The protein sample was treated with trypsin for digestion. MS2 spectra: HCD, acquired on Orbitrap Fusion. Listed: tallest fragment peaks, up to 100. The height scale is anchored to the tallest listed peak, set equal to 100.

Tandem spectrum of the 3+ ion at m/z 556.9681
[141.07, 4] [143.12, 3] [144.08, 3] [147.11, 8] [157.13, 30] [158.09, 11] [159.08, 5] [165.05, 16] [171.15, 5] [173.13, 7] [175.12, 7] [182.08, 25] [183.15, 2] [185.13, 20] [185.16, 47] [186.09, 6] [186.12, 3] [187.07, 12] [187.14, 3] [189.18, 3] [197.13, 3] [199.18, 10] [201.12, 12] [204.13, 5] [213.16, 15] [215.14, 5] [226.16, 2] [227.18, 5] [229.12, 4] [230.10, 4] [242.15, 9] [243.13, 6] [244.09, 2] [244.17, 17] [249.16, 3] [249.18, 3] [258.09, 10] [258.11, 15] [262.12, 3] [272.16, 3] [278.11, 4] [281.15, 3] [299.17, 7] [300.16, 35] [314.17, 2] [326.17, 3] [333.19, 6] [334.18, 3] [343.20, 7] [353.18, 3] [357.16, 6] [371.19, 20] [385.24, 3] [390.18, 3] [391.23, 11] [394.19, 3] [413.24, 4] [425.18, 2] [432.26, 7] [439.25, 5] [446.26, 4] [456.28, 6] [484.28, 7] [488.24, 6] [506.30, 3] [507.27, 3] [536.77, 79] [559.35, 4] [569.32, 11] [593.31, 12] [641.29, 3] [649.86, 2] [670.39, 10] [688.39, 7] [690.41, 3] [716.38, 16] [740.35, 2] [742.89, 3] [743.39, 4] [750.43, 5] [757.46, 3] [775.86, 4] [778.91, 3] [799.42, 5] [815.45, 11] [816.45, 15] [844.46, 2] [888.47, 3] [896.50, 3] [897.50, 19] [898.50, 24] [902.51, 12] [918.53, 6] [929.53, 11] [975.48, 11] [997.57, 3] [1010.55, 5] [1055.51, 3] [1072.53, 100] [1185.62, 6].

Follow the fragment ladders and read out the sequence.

The neutral mass of the precursor (m/z 556.9681, 3+) is 1667.882 Da.

y series, C-terminal residue first, counted from water plus a proton (19.018):
y1 175.12: +156.10 = R
y3 333.19: +158.07 = possibly A + S, or G + T (order not shown)
y4 432.26: +99.07 = V
y5 569.32: +137.06 = H
y6 716.38: +147.06 = F
y7 815.45: +99.07 = V
y8 975.48: +160.03 = C(+57.02)
y9 1072.53: +97.05 = P
y10 1185.62: +113.09 = L/I
MH+ exceeds the last y ion by 483.27, corresponding to an unread stretch

b series, read from the N-terminus, starting from a proton (1.007):
b2 185.13: +184.12 = possibly A + L/I (order not shown)
b3 242.15: +57.02 = G
b4 371.19: +129.04 = E
b5 484.28: +113.09 = L/I

Sequence with mass gaps: (184.12 Da)GELLPC[Carbamidomethyl]VFHV(158.07 Da)R. Leu and Ile weigh the same, so both are written L.

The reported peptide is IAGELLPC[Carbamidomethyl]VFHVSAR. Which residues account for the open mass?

184.12: IA, 184.121 by calculation
158.07: SA, 158.069 by calculation
The whole peptide comes to 1667.882 Da, against 1667.882 measured.

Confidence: 99%
Peak annotations:
m/z 175.12: y1
m/z 333.19: y3
m/z 432.26: y4
m/z 569.32: y5
m/z 716.38: y6
m/z 815.45: y7
m/z 975.48: y8
m/z 488.24: y8^2+
m/z 1072.53: y9
m/z 536.77: y9^2+
m/z 1185.62: y10
m/z 593.31: y10^2+
m/z 649.86: y11^2+
m/z 742.89: y13^2+
m/z 185.13: b2
m/z 242.15: b3
m/z 371.19: b4
m/z 484.28: b5
m/z 158.09: y1-17
m/z 1055.51: y9-17
m/z 353.18: b4-18
m/z 157.13: a2
m/z 343.20: a4
m/z 456.28: a5
m/z 141.07: int. SA-18
m/z 159.08: int. SA
m/z 187.07: int. GE
m/z 199.18: int. LL-28
m/z 215.14: int. EL-28
m/z 227.18: int. LL
m/z 230.10: int. PC[Carbamidomethyl]-28
m/z 243.13: int. EL
m/z 258.09: int. PC[Carbamidomethyl]
m/z 258.11: int. AGE
m/z 300.16: int. GEL
m/z 357.16: int. PC[Carbamidomethyl]V
m/z 413.24: int. GELL
m/z 641.29: int. PC[Carbamidomethyl]VFH
m/z 740.35: int. PC[Carbamidomethyl]VFHV
m/z 743.39: y13^2+ M+1